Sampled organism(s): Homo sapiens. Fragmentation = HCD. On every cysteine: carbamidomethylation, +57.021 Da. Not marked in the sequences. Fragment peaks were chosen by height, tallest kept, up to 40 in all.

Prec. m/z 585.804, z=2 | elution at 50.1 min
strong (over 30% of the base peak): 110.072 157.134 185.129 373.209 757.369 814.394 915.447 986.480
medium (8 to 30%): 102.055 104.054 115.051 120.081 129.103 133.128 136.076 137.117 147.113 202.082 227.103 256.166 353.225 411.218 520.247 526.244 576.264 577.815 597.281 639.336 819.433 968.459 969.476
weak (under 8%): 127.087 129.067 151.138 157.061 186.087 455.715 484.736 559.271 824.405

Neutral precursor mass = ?
1169.593 Da, which is the difference m/z − 1.00728 multiplied by 2.

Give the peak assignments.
{"102.055": "E immonium", "129.103": "y1-H2O", "147.113": "y1", "157.134": "a2", "185.129": "b2", "227.103": "int. PE", "256.166": "b3", "373.209": "y3", "484.736": "y10-H2O²⁺", "559.271": "y5", "757.369": "y7", "814.394": "y8", "915.447": "y9", "986.480": "y10"}

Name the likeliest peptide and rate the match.
AIATGPTADPEK
Confidence: 0.99
Not ruled out: none in contention